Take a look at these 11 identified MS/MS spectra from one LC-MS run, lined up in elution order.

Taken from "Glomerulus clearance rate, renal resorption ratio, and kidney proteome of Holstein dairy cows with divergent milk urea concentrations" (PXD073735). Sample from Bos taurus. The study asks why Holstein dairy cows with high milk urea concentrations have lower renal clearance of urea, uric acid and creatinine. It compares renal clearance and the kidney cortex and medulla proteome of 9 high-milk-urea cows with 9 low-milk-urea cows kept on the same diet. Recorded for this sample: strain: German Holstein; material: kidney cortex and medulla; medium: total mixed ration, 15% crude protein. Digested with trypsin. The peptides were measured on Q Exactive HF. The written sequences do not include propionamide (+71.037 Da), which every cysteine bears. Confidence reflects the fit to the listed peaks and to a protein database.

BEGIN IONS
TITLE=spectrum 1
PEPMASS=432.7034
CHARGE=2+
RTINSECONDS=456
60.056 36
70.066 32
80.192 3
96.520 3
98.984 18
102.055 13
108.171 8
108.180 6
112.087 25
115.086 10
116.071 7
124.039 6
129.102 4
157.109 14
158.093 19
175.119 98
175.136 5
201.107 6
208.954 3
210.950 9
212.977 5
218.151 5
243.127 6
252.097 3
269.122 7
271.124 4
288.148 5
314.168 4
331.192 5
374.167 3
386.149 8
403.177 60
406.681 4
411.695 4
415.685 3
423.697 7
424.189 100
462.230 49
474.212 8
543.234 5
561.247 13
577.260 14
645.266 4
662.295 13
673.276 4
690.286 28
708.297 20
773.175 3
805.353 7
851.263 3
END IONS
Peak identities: y1 +R 175.12, y4 +ASE 462.23, y5 +D 577.26, y6 +M 708.30, b2 +RM 288.15, b3 +D 403.18, b4 +A 474.21, b5 +S 561.25, b6 +E 690.29, y1-H2O 157.11, y1-NH3 158.09, y3-NH3 374.17, b2-NH3 271.12, b3-NH3 386.15, b5-H2O 543.23, a6 662.30, precursor-H2O 2+ 423.70, precursor-NH3 2+ 424.19, immonium E 102.06, immonium R-NH3 112.09
Ranked matches:
* RMDASER (99%)
Mass error: +0.3 ppm | Explained intensity: 70% | Precursor neutral mass: 863.392 Da | Residues whose order the peaks leave open: none

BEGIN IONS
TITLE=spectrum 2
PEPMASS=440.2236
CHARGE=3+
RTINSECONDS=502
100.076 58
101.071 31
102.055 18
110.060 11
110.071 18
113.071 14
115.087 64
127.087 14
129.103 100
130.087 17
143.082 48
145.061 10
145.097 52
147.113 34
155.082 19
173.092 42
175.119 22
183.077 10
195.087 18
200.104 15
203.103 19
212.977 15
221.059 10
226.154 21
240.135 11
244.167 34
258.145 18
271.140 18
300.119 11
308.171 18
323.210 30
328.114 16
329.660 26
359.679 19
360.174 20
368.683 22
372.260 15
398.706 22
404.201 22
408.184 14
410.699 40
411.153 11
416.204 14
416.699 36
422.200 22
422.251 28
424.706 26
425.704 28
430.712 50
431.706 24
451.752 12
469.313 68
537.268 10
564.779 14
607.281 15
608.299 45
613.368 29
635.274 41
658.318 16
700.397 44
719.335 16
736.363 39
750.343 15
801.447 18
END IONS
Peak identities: y1 +K 147.11, y3 +PK 372.26, y4 +P 469.31, y6 +GS 613.37, y7 +S 700.40, y8 +T 801.45, y9 2+ +T 451.75, b2 +AT 173.09, y1-H2O 129.10, y1-NH3 130.09, y11-H2O 2+ 564.78, b2-H2O 155.08, a2 145.10, internal PPK 323.21, immonium E 102.06
Ranked matches:
* ATEDTTSGSPPKK (90%)
Mass error: +5.9 ppm | Explained intensity: 31% | Protein's organism: Bos taurus | Precursor neutral mass: 1317.649 Da | Residues whose order the peaks leave open: A1-T2, E3-D4, G8-S9, P11-K12

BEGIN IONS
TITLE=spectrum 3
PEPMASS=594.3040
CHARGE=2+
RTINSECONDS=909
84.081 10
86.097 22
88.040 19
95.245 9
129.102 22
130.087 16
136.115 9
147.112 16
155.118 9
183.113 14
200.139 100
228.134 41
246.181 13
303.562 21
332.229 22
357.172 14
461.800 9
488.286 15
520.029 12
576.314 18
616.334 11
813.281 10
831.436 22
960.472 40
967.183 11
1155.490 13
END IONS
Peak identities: y1 +K 147.11, y2 +V 246.18, y4 +NQ 488.29, y5 +Q 616.33, y7 +NT 831.44, y8 +E 960.47, b2 +NL 228.13, b3 +E 357.17, y1-H2O 129.10, y1-NH3 130.09, a2 200.14, immonium K-NH3 84.08, immonium L/I 86.10
Ranked matches:
* NLENTQNQVK (99%)
Mass error: -0.6 ppm | Explained intensity: 66% | Protein's organism: Bos taurus | Precursor neutral mass: 1186.593 Da | Residues whose order the peaks leave open: N1-L2, N4-T5, N7-Q8

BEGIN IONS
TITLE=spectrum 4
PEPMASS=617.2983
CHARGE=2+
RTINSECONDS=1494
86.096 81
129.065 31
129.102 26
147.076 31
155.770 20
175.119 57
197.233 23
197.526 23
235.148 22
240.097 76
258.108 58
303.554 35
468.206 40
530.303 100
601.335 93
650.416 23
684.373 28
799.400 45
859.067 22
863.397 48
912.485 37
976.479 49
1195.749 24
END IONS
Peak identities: y1 +R 175.12, y5 530.30, y6 +A 601.34, y8 +DM(ox) 863.40, y9 +L 976.48, b2 +EQ 258.11, y7-CH4SO 684.37, y8-CH4SO 799.40, y9-CH4SO 912.49, b2-H2O 240.10, b4-H2O 468.21, internal AG 129.07, immonium L/I 86.10
Ranked matches:
* EQLDM(ox)AGAQVR (99%)
Mass error: +0.1 ppm | Explained intensity: 75% | Protein's organism: Bos taurus | Precursor neutral mass: 1232.582 Da | Residues whose order the peaks leave open: E1-Q2, D4-M5, G7-V10

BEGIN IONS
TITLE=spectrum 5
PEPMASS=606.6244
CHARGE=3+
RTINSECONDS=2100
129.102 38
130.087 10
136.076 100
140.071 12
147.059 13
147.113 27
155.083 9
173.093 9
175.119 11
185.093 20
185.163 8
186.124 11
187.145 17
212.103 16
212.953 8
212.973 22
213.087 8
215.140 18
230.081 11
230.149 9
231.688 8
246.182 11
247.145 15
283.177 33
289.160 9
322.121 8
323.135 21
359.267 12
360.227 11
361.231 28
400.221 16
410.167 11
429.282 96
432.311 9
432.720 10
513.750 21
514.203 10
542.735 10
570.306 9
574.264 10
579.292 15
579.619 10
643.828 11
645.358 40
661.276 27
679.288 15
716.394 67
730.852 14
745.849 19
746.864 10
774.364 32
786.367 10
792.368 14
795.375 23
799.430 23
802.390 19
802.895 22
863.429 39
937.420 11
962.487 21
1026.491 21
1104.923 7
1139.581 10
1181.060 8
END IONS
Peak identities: y1 +K 147.11, y4 +PGK 429.28, y6 +SE 645.36, y7 +A 716.39, y8 +M(ox) 863.43, y9 +Y 1026.49, y9 2+ 513.75, y10 +L 1139.58, y11 2+ +F 643.83, y12 2+ +C 730.85, b5 679.29, b6 +L 792.37, y1-H2O 129.10, y1-NH3 130.09, y8-CH4SO 799.43, y13-NH3 2+ 786.37, b2-H2O 212.10, b2-NH3 213.09, b4-H2O 514.20, b5-H2O 661.28, b6-H2O 774.36, b7-H2O 937.42, internal PG 155.08, internal GK 186.12, internal PGK 283.18, internal CF 322.12, immonium Y 136.08
Ranked matches:
* QTQCFLYM(ox)ASEPGKK (99%)
Mass error: +1.4 ppm | Explained intensity: 59% | Precursor neutral mass: 1816.851 Da | Residues whose order the peaks leave open: Q1-Q3, S10-E11, P12-K14

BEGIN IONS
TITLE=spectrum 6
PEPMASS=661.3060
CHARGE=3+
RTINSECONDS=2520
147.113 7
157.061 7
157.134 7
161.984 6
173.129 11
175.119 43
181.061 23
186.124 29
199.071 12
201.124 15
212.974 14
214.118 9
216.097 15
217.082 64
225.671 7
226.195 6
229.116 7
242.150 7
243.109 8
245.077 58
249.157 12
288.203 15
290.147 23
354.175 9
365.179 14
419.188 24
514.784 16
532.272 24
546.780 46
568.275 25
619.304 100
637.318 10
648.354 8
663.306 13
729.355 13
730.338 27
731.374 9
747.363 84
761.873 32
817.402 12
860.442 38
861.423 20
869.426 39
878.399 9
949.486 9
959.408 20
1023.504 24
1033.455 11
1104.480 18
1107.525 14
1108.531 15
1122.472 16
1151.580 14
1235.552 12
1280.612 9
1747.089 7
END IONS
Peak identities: y1 +R 175.12, y2 +D 290.15, y3 +E 419.19, y4 +I 532.27, y5 +S 619.30, y6 +Q 747.36, y7 +L 860.44, y8 +Y 1023.50, y9 +Q 1151.58, y10 +E 1280.61, y13 2+ +GGK 761.87, y15 2+ +SQ 869.43, b2 +DE 245.08, b9 959.41, b10 +Y 1122.47, b11 +L 1235.55, y6-H2O 729.36, y6-NH3 730.34, y6-H2O 2+ 365.18, y14-NH3 2+ 817.40, a2 217.08, internal SI-CO 173.13, internal GK 186.12, internal SI 201.12, internal SQ 216.10, internal LQ 242.15, internal QGG 243.11
Ranked matches:
* DESQGGKEQYLQSIEDR (99%)
Mass error: -3.2 ppm | Explained intensity: 68% | Precursor neutral mass: 1980.896 Da | Residues whose order the peaks leave open: D1-E2, S3-Q4, G5-K7

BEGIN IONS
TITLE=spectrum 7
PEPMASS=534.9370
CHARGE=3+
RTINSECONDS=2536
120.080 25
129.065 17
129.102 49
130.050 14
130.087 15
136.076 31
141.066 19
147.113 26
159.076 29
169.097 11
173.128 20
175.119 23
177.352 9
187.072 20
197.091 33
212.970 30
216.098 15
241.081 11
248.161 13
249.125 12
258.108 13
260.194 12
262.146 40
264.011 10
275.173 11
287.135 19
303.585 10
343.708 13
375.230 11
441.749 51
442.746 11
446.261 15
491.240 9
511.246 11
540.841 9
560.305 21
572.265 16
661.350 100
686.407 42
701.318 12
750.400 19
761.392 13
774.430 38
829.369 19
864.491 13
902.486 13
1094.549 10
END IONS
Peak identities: y1 +K 147.11, y3 +ID 375.23, y4 +A 446.26, y5 +N 560.31, y6 +T 661.35, y7 +I 774.43, y8 +Q 902.49, b6 572.27, b7 +E 701.32, b8 +Q 829.37, y1-H2O 129.10, y1-NH3 130.09, y8-H2O 2+ 442.75, internal TNA 287.14
Ranked matches:
* LGGSQEEQITNAIDK (99%)
Mass error: -0.3 ppm | Explained intensity: 37% | Protein's organism: Bos taurus | Precursor neutral mass: 1601.789 Da | Residues whose order the peaks leave open: L1-E6, I13-D14

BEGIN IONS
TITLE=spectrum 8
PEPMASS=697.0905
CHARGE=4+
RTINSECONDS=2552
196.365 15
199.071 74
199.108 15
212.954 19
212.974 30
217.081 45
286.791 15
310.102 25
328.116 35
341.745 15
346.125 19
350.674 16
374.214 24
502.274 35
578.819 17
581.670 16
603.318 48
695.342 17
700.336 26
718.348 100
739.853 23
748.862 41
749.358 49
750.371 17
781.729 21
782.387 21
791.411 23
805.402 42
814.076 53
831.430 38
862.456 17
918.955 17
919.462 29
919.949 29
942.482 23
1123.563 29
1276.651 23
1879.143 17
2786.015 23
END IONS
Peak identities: y3 +QAR 374.21, y4 +Q 502.27, y5 +T 603.32, y6 +D 718.35, y7 +L 831.43, y12 1276.65, y17 2+ 918.96, y21 2+ 1123.56, y22 3+ +P 781.73, y23 3+ +P 814.08, b2 +(ac)-SS 217.08, b3 +E 346.13, y6-H2O 700.34, y6-H2O 2+ 350.67, b2-H2O 199.07, b3-H2O 328.12, internal PT 199.11, y17 2+ 13C 919.46
Ranked matches:
* (ac)-SSEPPPPSQPPTHQSSTGLLDTQQAR (90%)
Mass error: +0.5 ppm | Explained intensity: 57% | Protein's organism: Bos taurus | Precursor neutral mass: 2784.333 Da | Residues whose order the peaks leave open: S1-S2, P6-Q9, P10-Q14, S15-L19, Q24-R26

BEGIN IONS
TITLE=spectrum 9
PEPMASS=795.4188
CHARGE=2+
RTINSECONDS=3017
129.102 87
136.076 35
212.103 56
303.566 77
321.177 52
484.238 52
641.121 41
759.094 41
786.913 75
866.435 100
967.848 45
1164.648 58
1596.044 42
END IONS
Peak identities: y3 +SSK 321.18, y4 +Y 484.24, y7 +PVW 866.44, y10 +GLK 1164.65, b2 +NP 212.10, y1-H2O 129.10, precursor-NH3 2+ 786.91, immonium Y 136.08
Ranked matches:
* NPDVGLKPVWYSSK (90%)
Mass error: -1.2 ppm | Explained intensity: 68% | Protein's organism: Bos taurus | Precursor neutral mass: 1588.823 Da | Residues whose order the peaks leave open: N1-P2, D3-V4, G5-K7, P8-W10, S12-K14

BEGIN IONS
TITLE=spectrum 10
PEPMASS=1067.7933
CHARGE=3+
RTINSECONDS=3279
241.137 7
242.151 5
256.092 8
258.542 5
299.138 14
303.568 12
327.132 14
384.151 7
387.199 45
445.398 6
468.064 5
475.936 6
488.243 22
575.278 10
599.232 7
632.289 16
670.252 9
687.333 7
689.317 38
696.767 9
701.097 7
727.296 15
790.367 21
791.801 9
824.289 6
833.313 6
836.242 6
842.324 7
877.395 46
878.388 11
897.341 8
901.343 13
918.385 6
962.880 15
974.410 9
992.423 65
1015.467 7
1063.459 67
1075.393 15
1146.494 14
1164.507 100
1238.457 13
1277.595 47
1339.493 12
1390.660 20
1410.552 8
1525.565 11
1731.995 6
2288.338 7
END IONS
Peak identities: y3 +PDR 387.20, y4 +T 488.24, y5 +S 575.28, y6 +G 632.29, y7 +G 689.32, y8 +T 790.37, y9 +S 877.40, y10 +D 992.42, y11 +A 1063.46, y12 +T 1164.51, y13 +L 1277.60, y14 +L 1390.66, b2 +YY 327.13, b5 +SGQ 599.23, b6 +Q 727.30, b7 +C 901.34, b8 +C 1075.39, b9 +Y 1238.46, b10 +T 1339.49, b11 +A 1410.55, b12 +D 1525.57, y10-H2O 974.41, y12-H2O 1146.49, y14-NH3 2+ 687.33, a2 299.14, internal QL 242.15
Ranked matches:
* YYSGQQCCYTADGTQLLTADSTGGSTPDR (99%)
Mass error: -2.6 ppm | Explained intensity: 79% | Protein's organism: Bos taurus | Precursor neutral mass: 3200.358 Da | Residues whose order the peaks leave open: S3-Q5, G13-Q15, P27-R29

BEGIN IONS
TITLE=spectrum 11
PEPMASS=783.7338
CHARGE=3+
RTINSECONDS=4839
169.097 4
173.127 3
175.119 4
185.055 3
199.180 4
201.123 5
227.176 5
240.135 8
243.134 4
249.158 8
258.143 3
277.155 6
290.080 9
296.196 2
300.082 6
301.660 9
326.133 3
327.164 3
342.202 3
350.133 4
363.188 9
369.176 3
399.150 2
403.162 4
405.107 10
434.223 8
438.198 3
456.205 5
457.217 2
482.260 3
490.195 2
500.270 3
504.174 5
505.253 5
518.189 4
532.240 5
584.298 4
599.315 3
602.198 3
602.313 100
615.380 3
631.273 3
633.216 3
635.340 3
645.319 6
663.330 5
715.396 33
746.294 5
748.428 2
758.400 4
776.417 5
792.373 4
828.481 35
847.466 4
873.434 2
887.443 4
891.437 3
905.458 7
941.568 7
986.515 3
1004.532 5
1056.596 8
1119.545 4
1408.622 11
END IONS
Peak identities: y3 +SEK 363.19, y4 +A 434.22, y5 +A 505.25, y6 +P 602.31, y6 2+ 301.66, y7 +I 715.40, y8 +L 828.48, y9 +I 941.57, y10 +D 1056.60, b2 +IY 277.16, b6 663.33, b7 +L 776.42, b8 +E 905.46, b9 +V 1004.53, b10 +D 1119.55, b12 +CD 1408.62, y2-H2O 258.14, y6-H2O 584.30, b5-H2O 532.24, b6-H2O 645.32, b7-H2O 758.40, b8-H2O 887.44, b9-H2O 986.52, a2 249.16, a6 635.34, internal PA 169.10, internal SI-CO 173.13, internal IL-CO 199.18, internal SI 201.12, internal IL 227.18, internal PAA 240.14, internal LE 243.13, internal DC 290.08, internal PAAS 327.16, internal LEV 342.20, internal YEG 350.13, internal CDI 403.16, internal DCD 405.11, internal PAASE 456.21, internal VDCD 504.17, internal EVDC 518.19
Ranked matches:
* IYEGSILEVDCDILIPAASEK (99%)
Mass error: -1.1 ppm | Explained intensity: 84% | Precursor neutral mass: 2348.180 Da | Residues whose order the peaks leave open: I1-Y2, E3-I6, S19-K21